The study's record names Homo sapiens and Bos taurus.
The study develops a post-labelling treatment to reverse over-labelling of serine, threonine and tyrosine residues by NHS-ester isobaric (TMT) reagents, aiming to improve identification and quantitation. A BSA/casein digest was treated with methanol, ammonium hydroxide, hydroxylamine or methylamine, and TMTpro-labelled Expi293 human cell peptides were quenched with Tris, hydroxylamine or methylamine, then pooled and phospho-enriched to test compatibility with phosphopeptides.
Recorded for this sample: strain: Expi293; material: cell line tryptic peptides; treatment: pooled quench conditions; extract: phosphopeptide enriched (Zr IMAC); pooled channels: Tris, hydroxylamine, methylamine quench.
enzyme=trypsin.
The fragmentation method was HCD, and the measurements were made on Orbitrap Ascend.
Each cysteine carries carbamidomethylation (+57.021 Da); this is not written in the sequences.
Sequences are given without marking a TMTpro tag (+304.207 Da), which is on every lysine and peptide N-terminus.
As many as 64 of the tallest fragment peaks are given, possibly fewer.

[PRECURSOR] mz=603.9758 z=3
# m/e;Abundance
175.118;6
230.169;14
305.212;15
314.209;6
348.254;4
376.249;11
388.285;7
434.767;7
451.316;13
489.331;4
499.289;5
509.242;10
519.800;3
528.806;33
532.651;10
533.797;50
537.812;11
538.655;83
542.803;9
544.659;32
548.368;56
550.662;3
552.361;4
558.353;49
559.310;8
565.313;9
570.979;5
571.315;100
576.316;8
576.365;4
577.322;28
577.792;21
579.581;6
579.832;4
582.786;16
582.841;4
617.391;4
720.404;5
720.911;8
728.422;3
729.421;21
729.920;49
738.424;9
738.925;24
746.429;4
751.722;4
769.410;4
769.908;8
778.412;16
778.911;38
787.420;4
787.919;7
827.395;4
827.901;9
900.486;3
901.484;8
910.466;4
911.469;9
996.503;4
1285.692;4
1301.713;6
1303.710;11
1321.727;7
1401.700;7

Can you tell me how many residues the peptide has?
A total of 10 residues.

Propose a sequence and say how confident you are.
#1 ALS[Phospho]PGRES[Phospho]PK (0.99)

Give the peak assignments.
451.316: y1, 548.368: y2, 577.792: y7^2+, 376.249: b1, 489.331: b2, 617.391: y3-98, 746.429: y4-98, 528.806: y7-98^2+, 558.353: b3-98, 434.767: b6-98^2+, 499.289: b7-98^2+, 582.786: b8-98^2+, 348.254: a1, 571.315: p-98^3+, 305.212: cleaved tag

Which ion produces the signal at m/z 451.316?
Ion y1 is the peak at m/z 451.316: the last residue (K), charge 1+.

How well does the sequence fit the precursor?
Compared with the calculated m/z (603.9767), the error amounts to -1.6 ppm.